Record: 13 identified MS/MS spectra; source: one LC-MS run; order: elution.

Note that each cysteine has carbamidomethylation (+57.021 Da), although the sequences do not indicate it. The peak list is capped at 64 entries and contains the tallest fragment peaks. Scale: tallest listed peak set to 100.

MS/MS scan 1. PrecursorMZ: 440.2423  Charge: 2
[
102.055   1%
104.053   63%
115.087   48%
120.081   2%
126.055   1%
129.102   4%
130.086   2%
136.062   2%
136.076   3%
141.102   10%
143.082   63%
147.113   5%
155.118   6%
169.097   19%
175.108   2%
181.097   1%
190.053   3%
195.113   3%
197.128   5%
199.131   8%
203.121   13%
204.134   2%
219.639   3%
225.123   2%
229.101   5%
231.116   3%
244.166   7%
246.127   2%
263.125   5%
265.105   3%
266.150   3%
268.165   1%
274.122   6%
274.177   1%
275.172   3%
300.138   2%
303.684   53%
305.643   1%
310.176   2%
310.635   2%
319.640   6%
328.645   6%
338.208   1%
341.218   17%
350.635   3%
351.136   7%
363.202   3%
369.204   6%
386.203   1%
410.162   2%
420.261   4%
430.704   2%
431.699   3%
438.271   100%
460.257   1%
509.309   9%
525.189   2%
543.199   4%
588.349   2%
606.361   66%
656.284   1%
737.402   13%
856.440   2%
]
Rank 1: [Carbamyl]-VMPAPPPK
Est. probability: 99%
Mass error: +1.9 ppm
Organism: Homo sapiens
Measured neutral mass: 878.470 Da
Ions assigned: y1 +K (147.113), y2 +P (244.166), y3 +P (341.218), y4 +P (438.271), y4^2 (219.639), y5 +A (509.309), y6 +P (606.361), y6^2 (303.684), y7 +M (737.402), y7^2 (369.204), b1 +[Carbamyl]-V (143.082), b2 +M (274.122), y1-H2O (129.102), y1-NH3 (130.086), y4-H2O (420.261), a1 (115.087), a2 (246.127), int(PA-CO) (141.102), int(PA) (169.097), int(PP) (195.113), int(MP) (229.101), int(PAP) (266.150), int(MPA) (300.138), int(PAPP) (363.202), int(PAPPP) (460.257), M immonium (104.053)

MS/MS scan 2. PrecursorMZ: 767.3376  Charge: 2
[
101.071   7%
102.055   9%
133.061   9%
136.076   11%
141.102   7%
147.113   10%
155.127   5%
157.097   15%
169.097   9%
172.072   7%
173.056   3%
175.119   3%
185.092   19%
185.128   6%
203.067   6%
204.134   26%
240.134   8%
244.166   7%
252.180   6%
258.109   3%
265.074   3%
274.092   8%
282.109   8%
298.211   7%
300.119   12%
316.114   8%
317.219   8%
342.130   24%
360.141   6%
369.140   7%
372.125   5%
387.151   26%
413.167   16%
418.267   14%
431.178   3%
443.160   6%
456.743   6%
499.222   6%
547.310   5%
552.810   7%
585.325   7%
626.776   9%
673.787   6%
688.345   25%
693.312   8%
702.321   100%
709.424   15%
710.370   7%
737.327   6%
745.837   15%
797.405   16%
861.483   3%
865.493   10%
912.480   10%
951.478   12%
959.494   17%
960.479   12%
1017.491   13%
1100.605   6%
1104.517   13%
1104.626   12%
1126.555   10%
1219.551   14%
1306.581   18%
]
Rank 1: [Carbamyl]-SPSDSGYSYETIGK
Est. probability: 99%
Mass error: -1.6 ppm
Organism: Homo sapiens
Measured neutral mass: 1532.661 Da
Ions assigned: y1 +K (147.113), y2 +G (204.134), y3 +I (317.219), y4 +T (418.267), y5 +E (547.310), y6 +Y (710.370), y7 +S (797.405), y9 +GY (1017.491), y10 +S (1104.517), y11 +D (1219.551), y12 +S (1306.581), y13^2 +P (702.321), y13-H2O^2 (693.312), int(PSD-H2O) (282.109), int(PSD) (300.119), int(PSDS) (387.151), E immonium (102.055), Y immonium (136.076)

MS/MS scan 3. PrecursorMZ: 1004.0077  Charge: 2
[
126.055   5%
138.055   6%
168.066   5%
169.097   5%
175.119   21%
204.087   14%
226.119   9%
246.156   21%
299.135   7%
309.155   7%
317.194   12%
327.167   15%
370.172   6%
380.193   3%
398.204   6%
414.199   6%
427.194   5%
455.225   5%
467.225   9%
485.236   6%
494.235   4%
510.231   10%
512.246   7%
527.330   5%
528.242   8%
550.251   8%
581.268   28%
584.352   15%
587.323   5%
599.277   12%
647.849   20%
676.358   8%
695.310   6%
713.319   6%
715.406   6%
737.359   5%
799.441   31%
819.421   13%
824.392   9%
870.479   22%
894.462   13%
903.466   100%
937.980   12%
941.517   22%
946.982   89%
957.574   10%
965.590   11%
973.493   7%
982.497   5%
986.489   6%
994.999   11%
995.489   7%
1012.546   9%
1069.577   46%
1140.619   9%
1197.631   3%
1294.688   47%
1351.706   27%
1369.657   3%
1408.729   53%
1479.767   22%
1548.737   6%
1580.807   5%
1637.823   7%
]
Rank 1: [Carbamyl]-ASPAGTAGGPGAGAAAGGTGPLAAR
Est. probability: 99%
Mass error: +3.9 ppm
Organism: Homo sapiens
Measured neutral mass: 2006.001 Da
Ions assigned: y1 +R (175.119), y2 +A (246.156), y3 +A (317.194), y5 +PL (527.330), y6 +G (584.352), y9 +GGT (799.441), y10 +A (870.479), y11 +A (941.517), y12 +A (1012.546), y13 +G (1069.577), y14 +A (1140.619), y15 +G (1197.631), y16 +P (1294.688), y16^2 (647.849), y17 +G (1351.706), y17^2 (676.358), y18 +G (1408.729), y19 +A (1479.767), y20 +T (1580.807), y21 +G (1637.823), y21^2 (819.421), y23^2 +PA (903.466), y24^2 +S (946.982), b3 +[Carbamyl]-ASP (299.135), b4 +A (370.172), b5 +G (427.194), b6 +T (528.242), b7 +A (599.277), b9 +GG (713.319), y23-H2O^2 (894.462), y24-H2O^2 (937.980), b6-H2O (510.231), b7-H2O (581.268), b9-H2O (695.310), precursor-H2O^2 (994.999), precursor-NH3^2 (995.489), int(PA) (169.097), int(PAG) (226.119), int(PAGT) (327.167), int(PAGTA) (398.204), int(PAGTAG) (455.225)

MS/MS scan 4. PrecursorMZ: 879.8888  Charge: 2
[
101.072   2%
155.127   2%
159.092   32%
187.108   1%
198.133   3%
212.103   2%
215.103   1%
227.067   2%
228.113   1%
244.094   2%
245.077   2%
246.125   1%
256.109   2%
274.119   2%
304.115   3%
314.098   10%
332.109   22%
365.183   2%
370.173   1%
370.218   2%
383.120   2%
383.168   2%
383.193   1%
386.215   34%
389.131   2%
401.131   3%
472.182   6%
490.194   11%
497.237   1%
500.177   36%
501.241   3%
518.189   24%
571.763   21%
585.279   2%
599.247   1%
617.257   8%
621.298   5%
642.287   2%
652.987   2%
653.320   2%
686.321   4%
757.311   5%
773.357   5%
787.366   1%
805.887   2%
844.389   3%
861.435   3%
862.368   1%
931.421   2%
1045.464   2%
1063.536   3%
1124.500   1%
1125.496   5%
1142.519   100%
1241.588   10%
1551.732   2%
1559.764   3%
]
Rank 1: [Acetyl]-SDSWVPNSASGQDPGGR
Est. probability: 99%
Mass error: +1.4 ppm
Organism: Homo sapiens
Measured neutral mass: 1757.763 Da
Ions assigned: y4 (386.215), y5 +D (501.241), y7 +GQ (686.321), y8 +S (773.357), y9 +A (844.389), y10 +S (931.421), y11 +N (1045.464), y12 +P (1142.519), y12^2 (571.763), y13 +V (1241.588), y13^2 (621.298), b2 +[Acetyl]-SD (245.077), b3 +S (332.109), b4 +W (518.189), b5 +V (617.257), y12-H2O (1124.500), y12-NH3 (1125.496), b2-H2O (227.067), b3-H2O (314.098), b4-H2O (500.177), b5-H2O (599.247), a3 (304.115), a4 (490.194), int(PN) (212.103), int(QD) (244.094), int(SW-CO) (246.125), int(SW-H2O) (256.109), int(SW) (274.119), int(PNSA) (370.173), Q immonium (101.072), W immonium (159.092)

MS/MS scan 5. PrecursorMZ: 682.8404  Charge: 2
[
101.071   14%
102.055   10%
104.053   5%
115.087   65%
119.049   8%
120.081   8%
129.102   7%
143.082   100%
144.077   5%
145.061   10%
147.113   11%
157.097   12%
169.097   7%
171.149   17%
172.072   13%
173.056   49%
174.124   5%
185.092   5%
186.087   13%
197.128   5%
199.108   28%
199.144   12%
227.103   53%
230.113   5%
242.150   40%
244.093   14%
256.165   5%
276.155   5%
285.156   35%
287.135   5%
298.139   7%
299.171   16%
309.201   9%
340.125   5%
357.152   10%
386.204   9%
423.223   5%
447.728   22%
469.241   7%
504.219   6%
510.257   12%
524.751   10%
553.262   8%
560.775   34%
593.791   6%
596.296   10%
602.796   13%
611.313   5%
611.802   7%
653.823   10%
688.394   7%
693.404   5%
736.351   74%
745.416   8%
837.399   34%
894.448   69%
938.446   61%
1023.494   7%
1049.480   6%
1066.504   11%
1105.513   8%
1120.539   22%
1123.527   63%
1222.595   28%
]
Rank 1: [Carbamyl]-VVGQTTPESFEK
Est. probability: 99%
Mass error: +3.1 ppm
Organism: Homo sapiens
Measured neutral mass: 1363.666 Da
Ions assigned: y1 +K (147.113), y2 +E (276.155), y3 +F (423.223), y4 +S (510.257), y6 +PE (736.351), y7 +T (837.399), y8 +T (938.446), y9 +Q (1066.504), y10 +G (1123.527), y11 +V (1222.595), y11^2 (611.802), b1 +[Carbamyl]-V (143.082), b2 +V (242.150), b3 +G (299.171), y1-H2O (129.102), y9-NH3 (1049.480), y9-H2O^2 (524.751), y10-H2O (1105.513), y10-H2O^2 (553.262), y11-H2O^2 (602.796), b6-H2O (611.313), a1 (115.087), int(VG) (157.097), int(GQ) (186.087), int(TP) (199.108), int(PE) (227.103), int(QT) (230.113), int(VGQ) (285.156), int(GQT) (287.135), int(VGQT) (386.204), Q immonium (101.071), E immonium (102.055), F immonium (120.081)

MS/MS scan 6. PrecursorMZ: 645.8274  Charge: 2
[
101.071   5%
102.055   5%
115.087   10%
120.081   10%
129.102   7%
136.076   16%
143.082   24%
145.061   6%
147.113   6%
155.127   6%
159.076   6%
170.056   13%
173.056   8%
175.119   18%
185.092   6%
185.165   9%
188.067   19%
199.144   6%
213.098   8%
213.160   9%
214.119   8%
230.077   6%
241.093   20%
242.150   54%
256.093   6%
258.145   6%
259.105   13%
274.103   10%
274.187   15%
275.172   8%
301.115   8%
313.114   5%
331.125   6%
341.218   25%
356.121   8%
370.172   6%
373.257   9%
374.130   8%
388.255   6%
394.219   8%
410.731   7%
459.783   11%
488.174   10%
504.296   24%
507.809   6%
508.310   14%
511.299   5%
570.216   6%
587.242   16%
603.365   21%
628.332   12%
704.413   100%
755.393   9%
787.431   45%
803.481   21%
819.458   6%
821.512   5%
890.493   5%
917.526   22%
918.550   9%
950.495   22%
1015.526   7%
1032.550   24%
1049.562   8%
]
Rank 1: [Carbamyl]-GSADNVTVMVVR
Est. probability: 99%
Mass error: +0.4 ppm
Organism: Homo sapiens
Measured neutral mass: 1289.640 Da
Ions assigned: y1 +R (175.119), y2 +V (274.187), y3 +V (373.257), y4 +M (504.296), y5 +V (603.365), y6 +T (704.413), y7 +V (803.481), y8 +N (917.526), y9 +D (1032.550), b2 +[Carbamyl]-GS (188.067), b3 +A (259.105), b4 +D (374.130), b5 +N (488.174), b6 +V (587.242), y9-NH3 (1015.526), b2-H2O (170.056), b3-H2O (241.093), b4-H2O (356.121), b6-NH3 (570.216), int(SA) (159.076), int(VV) (199.144), int(NV) (214.119), int(DN) (230.077), int(SAD-H2O) (256.093), int(SAD) (274.103), int(ADN) (301.115)

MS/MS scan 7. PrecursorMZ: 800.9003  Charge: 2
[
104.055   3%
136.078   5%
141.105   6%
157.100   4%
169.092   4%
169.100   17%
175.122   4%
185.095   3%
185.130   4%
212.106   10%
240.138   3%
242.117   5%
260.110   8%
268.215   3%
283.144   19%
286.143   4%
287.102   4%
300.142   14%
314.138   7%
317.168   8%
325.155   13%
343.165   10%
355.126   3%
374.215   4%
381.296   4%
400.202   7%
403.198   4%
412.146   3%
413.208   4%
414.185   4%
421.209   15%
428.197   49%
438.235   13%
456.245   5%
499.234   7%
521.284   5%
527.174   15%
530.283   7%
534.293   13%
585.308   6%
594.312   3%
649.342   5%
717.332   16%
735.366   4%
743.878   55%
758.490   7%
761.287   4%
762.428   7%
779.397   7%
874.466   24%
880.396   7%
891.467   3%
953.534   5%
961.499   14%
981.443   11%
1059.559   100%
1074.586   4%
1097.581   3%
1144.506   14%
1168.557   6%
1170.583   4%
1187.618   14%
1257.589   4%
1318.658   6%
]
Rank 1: [Carbamyl]-APAMQPAEIQFAQR
Est. probability: 99%
Mass error: +2.1 ppm
Organism: Homo sapiens
Measured neutral mass: 1599.786 Da
Ions assigned: y1 +R (175.122), y3 +AQ (374.215), y4 +F (521.284), y5 +Q (649.342), y6 +I (762.428), y7 +E (891.467), y9 +PA (1059.559), y9^2 (530.283), y10 +Q (1187.618), y10^2 (594.312), y11 +M (1318.658), y13^2 +PA (743.878), b2 +[Carbamyl]-AP (212.106), b3 +A (283.144), b4 +M (414.185), y10-NH3 (1170.583), y10-H2O^2 (585.308), y13-NH3^2 (735.366), int(PAMQ) (428.197), M immonium (104.055)

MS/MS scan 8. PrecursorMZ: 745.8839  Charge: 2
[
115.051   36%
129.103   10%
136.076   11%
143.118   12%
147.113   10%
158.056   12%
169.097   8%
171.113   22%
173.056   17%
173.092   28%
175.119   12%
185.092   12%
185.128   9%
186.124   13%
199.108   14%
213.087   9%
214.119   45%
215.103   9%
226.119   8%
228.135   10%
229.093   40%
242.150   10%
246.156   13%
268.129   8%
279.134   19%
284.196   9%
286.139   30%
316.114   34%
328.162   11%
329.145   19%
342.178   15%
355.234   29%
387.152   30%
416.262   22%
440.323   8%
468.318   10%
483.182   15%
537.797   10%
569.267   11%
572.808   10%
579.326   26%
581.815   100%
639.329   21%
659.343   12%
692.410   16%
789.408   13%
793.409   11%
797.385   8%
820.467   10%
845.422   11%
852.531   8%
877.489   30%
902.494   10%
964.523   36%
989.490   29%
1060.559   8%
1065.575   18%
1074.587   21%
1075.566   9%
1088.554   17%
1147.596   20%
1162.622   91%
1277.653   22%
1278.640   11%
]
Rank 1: [Carbamyl]-AVDPTSGQLYGLAR
Est. probability: 99%
Mass error: +0.5 ppm
Organism: Homo sapiens
Measured neutral mass: 1489.753 Da
Ions assigned: y1 +R (175.119), y2 +A (246.156), y4 +GL (416.262), y5 +Y (579.326), y6 +L (692.410), y7 +Q (820.467), y8 +G (877.489), y9 +S (964.523), y10 +T (1065.575), y11 +P (1162.622), y11^2 (581.815), y12 +D (1277.653), y12^2 (639.329), b1 +[Carbamyl]-A (115.051), b2 +V (214.119), b3 +D (329.145), y11-H2O^2 (572.808), a2 (186.124), int(GL-CO) (143.118), int(GL) (171.113), int(DP-CO) (185.092), int(LA) (185.128), int(PT) (199.108), int(DP) (213.087), int(VD) (215.103), int(QL) (242.150), int(PTS-H2O) (268.129), int(PTS) (286.139), Y immonium (136.076)

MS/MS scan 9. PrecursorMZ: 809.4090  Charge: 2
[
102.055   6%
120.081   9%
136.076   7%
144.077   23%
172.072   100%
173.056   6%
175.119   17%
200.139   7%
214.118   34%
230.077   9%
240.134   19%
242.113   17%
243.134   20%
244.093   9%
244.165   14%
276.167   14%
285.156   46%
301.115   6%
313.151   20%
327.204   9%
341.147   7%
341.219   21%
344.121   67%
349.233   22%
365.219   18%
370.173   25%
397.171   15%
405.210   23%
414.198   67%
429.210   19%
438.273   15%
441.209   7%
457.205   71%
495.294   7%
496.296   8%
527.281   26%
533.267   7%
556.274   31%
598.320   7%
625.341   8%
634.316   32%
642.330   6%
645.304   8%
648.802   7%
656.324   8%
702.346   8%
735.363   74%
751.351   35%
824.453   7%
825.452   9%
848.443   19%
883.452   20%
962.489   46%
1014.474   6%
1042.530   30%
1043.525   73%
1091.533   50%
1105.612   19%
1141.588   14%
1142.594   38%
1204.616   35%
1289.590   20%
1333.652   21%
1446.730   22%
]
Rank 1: [Carbamyl]-QLELENLTTQETR
Est. probability: 99%
Mass error: +1.8 ppm
Organism: Homo sapiens
Measured neutral mass: 1616.803 Da
Ions assigned: y1 +R (175.119), y2 +T (276.167), y3 +E (405.210), y4 +Q (533.267), y5 +T (634.316), y6 +T (735.363), y7 +L (848.443), y8 +N (962.489), y9 +E (1091.533), y10 +L (1204.616), y11 +E (1333.652), y12 +L (1446.730), b1 +[Carbamyl]-Q (172.072), b2 +L (285.156), b3 +E (414.198), b4 +L (527.281), b5 +E (656.324), b7 +NL (883.452), b3-NH3 (397.171), a1 (144.077), int(LE) (243.134), int(EN) (244.093), E immonium (102.055)

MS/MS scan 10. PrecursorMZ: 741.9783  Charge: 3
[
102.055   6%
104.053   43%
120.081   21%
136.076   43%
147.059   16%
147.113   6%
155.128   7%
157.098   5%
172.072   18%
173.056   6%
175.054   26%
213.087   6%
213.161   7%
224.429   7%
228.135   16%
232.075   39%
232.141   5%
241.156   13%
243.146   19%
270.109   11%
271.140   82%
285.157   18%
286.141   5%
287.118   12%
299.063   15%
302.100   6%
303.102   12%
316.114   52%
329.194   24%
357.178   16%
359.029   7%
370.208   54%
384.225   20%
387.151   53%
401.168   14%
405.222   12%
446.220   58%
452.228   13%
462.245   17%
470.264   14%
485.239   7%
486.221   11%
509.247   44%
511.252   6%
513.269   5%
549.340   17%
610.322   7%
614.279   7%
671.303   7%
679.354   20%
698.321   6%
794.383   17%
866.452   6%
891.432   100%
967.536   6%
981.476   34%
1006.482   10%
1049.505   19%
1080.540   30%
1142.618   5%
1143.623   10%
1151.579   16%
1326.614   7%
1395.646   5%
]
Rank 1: [Carbamyl]-MGMGNNYSGGYGTPDGLGGYGR
Est. probability: 90%
Mass error: +1.0 ppm
Organism: Homo sapiens
Measured neutral mass: 2222.913 Da
Ions assigned: y2 +GR (232.141), y4 +GY (452.228), y5 +G (509.247), y7 +GL (679.354), y8 +D (794.383), y9 +P (891.432), y9^2 (446.220), y11 +GT (1049.505), y14 +GGY (1326.614), b1 +[Carbamyl]-M (175.054), b2 +G (232.075), y15-H2O^2 (698.321), a1 (147.059), int(GLG) (228.135), int(PDG) (270.109), int(GLGG) (285.157), int(DGL) (286.141), M immonium (104.053), Y immonium (136.076)

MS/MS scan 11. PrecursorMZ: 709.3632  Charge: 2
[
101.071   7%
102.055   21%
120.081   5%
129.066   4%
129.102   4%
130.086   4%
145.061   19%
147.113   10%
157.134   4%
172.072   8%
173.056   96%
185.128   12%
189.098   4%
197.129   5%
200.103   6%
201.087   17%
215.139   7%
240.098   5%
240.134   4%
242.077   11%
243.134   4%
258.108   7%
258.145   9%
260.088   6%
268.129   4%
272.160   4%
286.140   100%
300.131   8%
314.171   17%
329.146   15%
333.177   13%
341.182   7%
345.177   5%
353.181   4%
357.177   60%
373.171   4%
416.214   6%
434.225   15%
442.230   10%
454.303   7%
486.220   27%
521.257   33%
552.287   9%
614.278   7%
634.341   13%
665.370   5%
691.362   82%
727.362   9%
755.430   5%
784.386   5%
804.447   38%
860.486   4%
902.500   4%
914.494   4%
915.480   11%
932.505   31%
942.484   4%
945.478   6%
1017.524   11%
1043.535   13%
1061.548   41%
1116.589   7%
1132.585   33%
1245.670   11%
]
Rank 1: [Carbamyl]-ELAEQLGLSTGEK
Est. probability: 99%
Mass error: +1.6 ppm
Organism: Homo sapiens
Measured neutral mass: 1416.712 Da
Ions assigned: y1 +K (147.113), y3 +GE (333.177), y4 +T (434.225), y5 +S (521.257), y6 +L (634.341), y7 +G (691.362), y8 +L (804.447), y9 +Q (932.505), y10 +E (1061.548), y11 +A (1132.585), y12 +L (1245.670), b1 +[Carbamyl]-E (173.056), b2 +L (286.140), b3 +A (357.177), b4 +E (486.220), b5 +Q (614.278), b6 +L (727.362), b7 +G (784.386), y1-H2O (129.102), y1-NH3 (130.086), y4-H2O (416.214), y9-H2O (914.494), y9-NH3 (915.480), y10-H2O (1043.535), b2-H2O (268.129), a1 (145.061), a2 (258.145), int(LA-CO) (157.134), int(LA) (185.128), int(AE) (201.087), int(EQ-H2O) (240.098), int(EQ) (258.108), int(LAE) (314.171), int(AEQ) (329.146), int(LAEQ) (442.230), Q immonium (101.071), E immonium (102.055)

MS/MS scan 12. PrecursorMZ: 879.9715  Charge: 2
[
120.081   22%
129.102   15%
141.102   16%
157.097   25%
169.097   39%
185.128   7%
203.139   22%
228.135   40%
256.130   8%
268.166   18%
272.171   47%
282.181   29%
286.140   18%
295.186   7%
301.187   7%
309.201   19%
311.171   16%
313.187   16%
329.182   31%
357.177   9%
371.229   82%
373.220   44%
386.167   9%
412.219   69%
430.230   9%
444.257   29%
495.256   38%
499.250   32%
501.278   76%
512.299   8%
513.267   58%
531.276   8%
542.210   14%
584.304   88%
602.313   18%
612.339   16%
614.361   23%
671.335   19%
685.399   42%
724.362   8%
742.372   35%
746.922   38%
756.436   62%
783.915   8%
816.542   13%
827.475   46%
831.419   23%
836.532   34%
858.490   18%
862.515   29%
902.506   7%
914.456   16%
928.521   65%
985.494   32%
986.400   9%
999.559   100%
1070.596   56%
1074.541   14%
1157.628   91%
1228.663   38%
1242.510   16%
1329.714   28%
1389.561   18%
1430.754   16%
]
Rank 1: [Carbamyl]-IATTTASAATAAAIGATPR
Est. probability: 99%
Mass error: +0.7 ppm
Organism: Homo sapiens
Measured neutral mass: 1757.928 Da
Ions assigned: y2 +PR (272.171), y3 +T (373.220), y4 +A (444.257), y5 +G (501.278), y6 +I (614.361), y7 +A (685.399), y8 +A (756.436), y9 +A (827.475), y10 +T (928.521), y11 +A (999.559), y12 +A (1070.596), y13 +S (1157.628), y14 +A (1228.663), y15 +T (1329.714), y16 +T (1430.754), b1 +[Carbamyl]-I (157.097), b2 +A (228.135), b3 +T (329.182), b4 +T (430.230), b5 +T (531.276), b6 +A (602.313), b9 +SAA (831.419), b12 +TAA (1074.541), b3-H2O (311.171), b4-H2O (412.219), b5-H2O (513.267), b6-H2O (584.304), b7-H2O (671.335), b8-H2O (742.372), b10-H2O (914.456), b11-H2O (985.494), a1 (129.102), a3 (301.187), int(AI) (185.128), int(AAIG) (313.187)

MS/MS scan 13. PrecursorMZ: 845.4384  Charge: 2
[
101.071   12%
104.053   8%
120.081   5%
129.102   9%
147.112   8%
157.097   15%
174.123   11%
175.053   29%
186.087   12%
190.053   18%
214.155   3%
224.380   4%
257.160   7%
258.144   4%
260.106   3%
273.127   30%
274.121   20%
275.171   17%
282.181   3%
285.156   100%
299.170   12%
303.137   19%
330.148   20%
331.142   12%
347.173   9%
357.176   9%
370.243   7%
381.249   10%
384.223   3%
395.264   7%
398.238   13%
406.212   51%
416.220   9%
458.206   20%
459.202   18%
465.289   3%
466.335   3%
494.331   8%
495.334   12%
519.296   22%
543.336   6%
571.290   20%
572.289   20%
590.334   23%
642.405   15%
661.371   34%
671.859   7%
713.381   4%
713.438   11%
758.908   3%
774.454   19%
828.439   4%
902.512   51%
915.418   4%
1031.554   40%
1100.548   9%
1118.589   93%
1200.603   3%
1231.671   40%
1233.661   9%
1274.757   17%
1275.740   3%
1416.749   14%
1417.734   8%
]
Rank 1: [Carbamyl]-MVGQLSEGAIAAIMQK
Est. probability: 99%
Mass error: +1.9 ppm
Organism: Homo sapiens
Measured neutral mass: 1688.862 Da
Ions assigned: y1 +K (147.112), y2 +Q (275.171), y3 +M (406.212), y4 +I (519.296), y5 +A (590.334), y6 +A (661.371), y7 +I (774.454), y9 +GA (902.512), y10 +E (1031.554), y11 +S (1118.589), y12 +L (1231.671), y14 +GQ (1416.749), b1 +[Carbamyl]-M (175.053), b2 +V (274.121), b3 +G (331.142), b4 +Q (459.202), b5 +L (572.289), b11 (1100.548), y1-H2O (129.102), y2-H2O (257.160), y2-NH3 (258.144), y13-NH3^2 (671.859), int(VG) (157.097), int(GQ) (186.087), int(MQ) (260.106), int(VGQ) (285.156), int(GQL) (299.170), int(VGQL) (398.238), Q immonium (101.071), M immonium (104.053)

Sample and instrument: The sample was prepared from Homo sapiens. Experimental condition: material: cells; strain: 143B.TK- and its rho0 derivative (mixed); method: SILAC labelling, Q Exactive; silac mix: rho0 cells versus parental 143B.TK- cells. Digested with trypsin. Dissociation method: HCD.